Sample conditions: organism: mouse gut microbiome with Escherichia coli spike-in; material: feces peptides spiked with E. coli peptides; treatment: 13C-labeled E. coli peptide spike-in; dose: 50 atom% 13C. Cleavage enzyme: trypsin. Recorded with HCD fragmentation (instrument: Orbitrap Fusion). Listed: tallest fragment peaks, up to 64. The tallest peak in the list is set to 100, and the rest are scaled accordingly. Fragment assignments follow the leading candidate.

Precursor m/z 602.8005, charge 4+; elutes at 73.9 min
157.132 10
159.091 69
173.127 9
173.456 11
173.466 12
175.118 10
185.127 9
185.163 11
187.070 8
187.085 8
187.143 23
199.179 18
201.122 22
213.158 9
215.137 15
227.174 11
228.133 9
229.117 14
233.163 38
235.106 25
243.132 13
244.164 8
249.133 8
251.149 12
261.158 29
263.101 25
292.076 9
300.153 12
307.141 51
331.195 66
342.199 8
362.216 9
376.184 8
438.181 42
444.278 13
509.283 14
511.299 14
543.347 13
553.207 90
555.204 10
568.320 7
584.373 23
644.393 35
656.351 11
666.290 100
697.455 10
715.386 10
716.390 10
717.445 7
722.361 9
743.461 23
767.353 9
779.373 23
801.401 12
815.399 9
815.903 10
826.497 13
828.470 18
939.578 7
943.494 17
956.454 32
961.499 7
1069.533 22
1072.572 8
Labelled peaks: 159.091 = imm. W, 187.070 = int. GE, 199.179 = int. II-28, 201.122 = int. ID-28, 227.174 = int. II, 229.117 = int. ID, 233.163 = a2, 251.149 = int. IH, 261.158 = b2, 292.076 = int. MC[+57.0215], 307.141 = y2, 342.199 = int. LLD, 376.184 = int. FID, 438.181 = y3, 511.299 = b4, 553.207 = y4, 568.320 = b5, 666.290 = y5, 715.386 = b6, 722.361 = b13^2, 779.373 = y6, 815.399 = b14^2, 815.903 = b14^2 M+1, 828.470 = b7, 943.494 = b8
Putative IDs:
1) FIIHGFIDKGEEGWLLDMC[+57.0215]K | 99%
Chemical formula: C111H166N26O30S2
Calculated mass: 2407.1705 Da
Precursor mass error: +1.0 ppm
Matched intensity: 52%
Backbone bonds with an ion: 12 of 19
Observed mass: 2407.173 Da
Residues the ladder does not order: F1-I2, I3-H4, K9-G13, C19-K20